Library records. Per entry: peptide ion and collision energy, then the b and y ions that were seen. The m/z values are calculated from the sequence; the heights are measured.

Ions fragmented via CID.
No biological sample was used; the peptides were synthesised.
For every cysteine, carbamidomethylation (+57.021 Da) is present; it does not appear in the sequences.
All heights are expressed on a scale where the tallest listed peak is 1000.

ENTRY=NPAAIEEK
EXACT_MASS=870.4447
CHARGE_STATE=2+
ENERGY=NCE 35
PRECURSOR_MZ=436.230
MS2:
m/z 147.113 intensidad 101 "y_1+"
m/z 212.103 intensidad 233 "b_2+"
m/z 276.155 intensidad 183 "y_2+"
m/z 283.140 intensidad 197 "b_3+"
m/z 295.163 intensidad 13 "y_5++"
m/z 354.177 intensidad 253 "b_4+"
m/z 379.208 intensidad 1000 "y_7++"
m/z 405.198 intensidad 447 "y_3+"
m/z 467.261 intensidad 108 "b_5+"
m/z 518.282 intensidad 499 "y_4+"
m/z 589.319 intensidad 732 "y_5+"
m/z 596.304 intensidad 212 "b_6+"
m/z 660.356 intensidad 835 "y_6+"
m/z 725.346 intensidad 171 "b_7+"
m/z 757.409 intensidad 49 "y_7+"
//

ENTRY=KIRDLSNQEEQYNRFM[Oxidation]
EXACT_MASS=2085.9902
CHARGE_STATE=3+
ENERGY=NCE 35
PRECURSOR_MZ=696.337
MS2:
m/z 235.115 intensidad 44 "y_3++"
m/z 242.186 intensidad 19 "b_2+"
m/z 292.136 intensidad 23 "y_4++"
m/z 313.122 intensidad 186 "y_2+"
m/z 357.219 intensidad 55 "b_6++"
m/z 373.668 intensidad 44 "y_5++"
m/z 398.287 intensidad 46 "b_3+"
m/z 414.240 intensidad 142 "b_7++"
m/z 469.223 intensidad 261 "y_3+"
m/z 478.270 intensidad 297 "b_8++"
m/z 513.314 intensidad 190 "b_4+"
m/z 542.791 intensidad 576 "b_9++"
m/z 583.266 intensidad 579 "y_4+"
m/z 607.312 intensidad 1000 "b_10++"
m/z 626.398 intensidad 192 "b_5+"
m/z 630.769 intensidad 166 "y_9++"
m/z 671.341 intensidad 844 "b_11++"
m/z 687.791 intensidad 999 "y_10++"
m/z 713.430 intensidad 124 "b_6+"
m/z 731.307 intensidad 34 "y_11++"
m/z 746.329 intensidad 851 "y_5+"
m/z 752.873 intensidad 461 "b_12++"
m/z 787.849 intensidad 151 "y_12++"
m/z 809.895 intensidad 99 "b_13++"
m/z 827.473 intensidad 265 "b_7+"
m/z 845.362 intensidad 75 "y_13++"
m/z 874.388 intensidad 486 "y_6+"
m/z 887.945 intensidad 405 "b_14++"
m/z 955.532 intensidad 144 "b_8+"
m/z 961.479 intensidad 680 "b_15++"
m/z 979.955 intensidad 404 "y_15++"
m/z 1003.430 intensidad 509 "y_7+"
m/z 1084.575 intensidad 83 "b_9+"
m/z 1132.473 intensidad 198 "y_8+"
m/z 1213.617 intensidad 126 "b_10+"
m/z 1260.531 intensidad 106 "y_9+"
m/z 1341.676 intensidad 33 "b_11+"
m/z 1374.574 intensidad 9 "y_10+"
m/z 1504.739 intensidad 10 "b_12+"
m/z 1574.690 intensidad 9 "y_12+"
m/z 1689.717 intensidad 7 "y_13+"
//

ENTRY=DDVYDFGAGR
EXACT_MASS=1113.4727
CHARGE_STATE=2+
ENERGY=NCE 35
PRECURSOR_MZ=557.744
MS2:
m/z 175.119 intensidad 16 "y_1+"
m/z 231.061 intensidad 65 "b_2+"
m/z 232.140 intensidad 61 "y_2+"
m/z 254.137 intensidad 1 "y_5++"
m/z 303.178 intensidad 54 "y_3+"
m/z 311.651 intensidad 1 "y_6++"
m/z 330.130 intensidad 305 "b_3+"
m/z 360.199 intensidad 237 "y_4+"
m/z 393.182 intensidad 15 "y_7++"
m/z 442.717 intensidad 150 "y_8++"
m/z 493.193 intensidad 159 "b_4+"
m/z 500.230 intensidad 21 "y_9++"
m/z 507.267 intensidad 223 "y_5+"
m/z 608.220 intensidad 105 "b_5+"
m/z 622.294 intensidad 427 "y_6+"
m/z 755.288 intensidad 142 "b_6+"
m/z 785.358 intensidad 1000 "y_7+"
m/z 812.310 intensidad 40 "b_7+"
m/z 883.347 intensidad 81 "b_8+"
m/z 884.426 intensidad 154 "y_8+"
m/z 940.368 intensidad 19 "b_9+"
m/z 999.453 intensidad 1 "y_9+"
//

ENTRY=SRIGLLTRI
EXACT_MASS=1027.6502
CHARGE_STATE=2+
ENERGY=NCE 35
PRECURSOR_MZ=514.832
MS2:
m/z 207.627 intensidad 4 "b_4++"
m/z 244.140 intensidad 323 "b_2+"
m/z 251.671 intensidad 8 "y_4++"
m/z 264.169 intensidad 3 "b_5++"
m/z 288.203 intensidad 56 "y_2+"
m/z 308.213 intensidad 5 "y_5++"
m/z 357.224 intensidad 96 "b_3+"
m/z 371.235 intensidad 57 "b_7++"
m/z 389.251 intensidad 182 "y_3+"
m/z 393.266 intensidad 17 "y_7++"
m/z 414.246 intensidad 62 "b_4+"
m/z 449.285 intensidad 906 "b_8++"
m/z 471.316 intensidad 61 "y_8++"
m/z 502.335 intensidad 289 "y_4+"
m/z 527.330 intensidad 206 "b_5+"
m/z 615.419 intensidad 127 "y_5+"
m/z 640.414 intensidad 547 "b_6+"
m/z 672.440 intensidad 1000 "y_6+"
m/z 741.462 intensidad 350 "b_7+"
m/z 785.524 intensidad 850 "y_7+"
m/z 897.563 intensidad 27 "b_8+"
m/z 941.625 intensidad 1 "y_8+"
//

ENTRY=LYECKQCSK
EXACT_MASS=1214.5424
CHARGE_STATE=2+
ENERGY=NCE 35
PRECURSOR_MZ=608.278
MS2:
m/z 234.145 intensidad 60 "y_2+"
m/z 277.155 intensidad 255 "b_2+"
m/z 325.668 intensidad 14 "y_5++"
m/z 394.175 intensidad 223 "y_3+"
m/z 405.683 intensidad 278 "y_6++"
m/z 406.197 intensidad 278 "b_3+"
m/z 411.694 intensidad 7 "b_6++"
m/z 470.205 intensidad 381 "y_7++"
m/z 522.234 intensidad 296 "y_4+"
m/z 535.226 intensidad 59 "b_8++"
m/z 551.736 intensidad 1000 "y_8++"
m/z 566.228 intensidad 156 "b_4+"
m/z 650.329 intensidad 244 "y_5+"
m/z 694.323 intensidad 79 "b_5+"
m/z 810.360 intensidad 767 "y_6+"
m/z 822.381 intensidad 129 "b_6+"
m/z 939.402 intensidad 926 "y_7+"
m/z 982.412 intensidad 86 "b_7+"
m/z 1069.444 intensidad 116 "b_8+"
m/z 1102.466 intensidad 40 "y_8+"
//

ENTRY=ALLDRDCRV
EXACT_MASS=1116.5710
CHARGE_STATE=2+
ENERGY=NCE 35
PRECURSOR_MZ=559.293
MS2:
m/z 185.128 intensidad 16 "b_2+"
m/z 274.187 intensidad 17 "y_2+"
m/z 275.126 intensidad 3 "y_4++"
m/z 285.174 intensidad 5 "b_5++"
m/z 298.213 intensidad 9 "b_3+"
m/z 353.177 intensidad 334 "y_5++"
m/z 410.690 intensidad 30 "y_6++"
m/z 413.239 intensidad 20 "b_4+"
m/z 422.703 intensidad 2 "b_7++"
m/z 434.218 intensidad 920 "y_3+"
m/z 467.232 intensidad 21 "y_7++"
m/z 500.753 intensidad 134 "b_8++"
m/z 549.245 intensidad 32 "y_4+"
m/z 569.341 intensidad 30 "b_5+"
m/z 684.367 intensidad 1000 "b_6+"
m/z 705.346 intensidad 10 "y_5+"
m/z 820.373 intensidad 1 "y_6+"
m/z 844.398 intensidad 20 "b_7+"
m/z 933.457 intensidad 5 "y_7+"
//